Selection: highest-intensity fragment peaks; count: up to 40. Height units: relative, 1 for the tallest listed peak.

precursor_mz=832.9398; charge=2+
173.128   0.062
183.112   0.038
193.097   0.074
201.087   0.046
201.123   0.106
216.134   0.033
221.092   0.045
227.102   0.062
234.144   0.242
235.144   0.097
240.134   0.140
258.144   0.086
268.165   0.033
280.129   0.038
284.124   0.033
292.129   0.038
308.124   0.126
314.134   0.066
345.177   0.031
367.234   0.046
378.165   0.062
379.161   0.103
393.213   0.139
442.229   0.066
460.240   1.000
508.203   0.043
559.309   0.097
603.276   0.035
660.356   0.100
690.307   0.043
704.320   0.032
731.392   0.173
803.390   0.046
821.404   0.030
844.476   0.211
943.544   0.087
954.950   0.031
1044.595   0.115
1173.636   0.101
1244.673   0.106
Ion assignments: 234.144 (y2); 460.240 (y4); 559.309 (y5); 660.356 (y6); 731.392 (y7); 844.476 (y8); 943.544 (y9); 1044.595 (y10); 1173.636 (y11); 1244.673 (y12); 201.123 (b2); 258.144 (b3); 821.404 (b8); 216.134 (y2-H2O); 345.177 (y3-H2O); 442.229 (y4-H2O); 183.112 (b2-H2O); 240.134 (b3-H2O); 603.276 (b6-H2O); 704.320 (b7-H2O); 803.390 (b8-H2O); 173.128 (a2); 193.097 (GY-CO internal); 201.087 (AE internal); 221.092 (GY internal); 227.102 (PE internal); 292.129 (GYA internal); 308.124 (SGY internal); 314.134 (PES internal); 379.161 (SGYA internal)
Best candidate: LSGYAETVLATVPESK (confidence 99%)
Calculated mass: 1663.8669 Da; Matched intensity: 86%; Bond coverage: 12 of 15; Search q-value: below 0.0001; From protein: Manganese ABC transporter, periplasmic protein (sitA, Q5LN46); Location: 171-186; Taxon: Ruegeria pomeroyi; Observed mass: 1663.865 Da; Stretches of unproven order: L1-S2, P13-E14, S15-K16

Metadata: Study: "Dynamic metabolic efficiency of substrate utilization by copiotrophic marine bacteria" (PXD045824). Species in the dataset: Alteromonas macleodii and Ruegeria pomeroyi DSS-3. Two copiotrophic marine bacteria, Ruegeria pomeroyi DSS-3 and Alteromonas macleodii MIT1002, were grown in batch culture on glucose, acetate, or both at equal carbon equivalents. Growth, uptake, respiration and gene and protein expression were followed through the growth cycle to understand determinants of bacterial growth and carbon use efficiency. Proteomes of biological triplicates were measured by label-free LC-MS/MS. Sample details: strain: DSS-3; material: cells; medium: glucose + acetate. Digestion: trypsin. Which instrument? Orbitrap Fusion.